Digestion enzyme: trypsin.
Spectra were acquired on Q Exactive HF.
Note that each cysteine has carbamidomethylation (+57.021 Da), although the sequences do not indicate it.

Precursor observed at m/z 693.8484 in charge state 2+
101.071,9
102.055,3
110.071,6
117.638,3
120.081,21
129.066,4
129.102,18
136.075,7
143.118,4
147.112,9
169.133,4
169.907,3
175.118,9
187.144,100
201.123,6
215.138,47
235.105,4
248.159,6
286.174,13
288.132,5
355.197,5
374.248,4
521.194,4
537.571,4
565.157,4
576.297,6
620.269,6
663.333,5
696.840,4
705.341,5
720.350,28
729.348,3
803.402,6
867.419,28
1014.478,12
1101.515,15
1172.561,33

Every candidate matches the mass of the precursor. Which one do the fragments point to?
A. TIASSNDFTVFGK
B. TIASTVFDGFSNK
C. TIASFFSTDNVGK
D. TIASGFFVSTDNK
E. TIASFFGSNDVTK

Best fit: E

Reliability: 0.99
Interpreted peaks: 120.081 -> Imm-F | 129.102 -> y1-H2O | 147.112 -> y1 | 187.144 -> a2 | 201.123 -> int(VT) | 215.138 -> b2 | 235.105 -> int(SF) | 248.159 -> y2 | 286.174 -> b3 | 355.197 -> b4-H2O | 576.297 -> y5 | 663.333 -> y6 | 720.350 -> y7 | 867.419 -> y8 | 1014.478 -> y9 | 1101.515 -> y10 | 1172.561 -> y11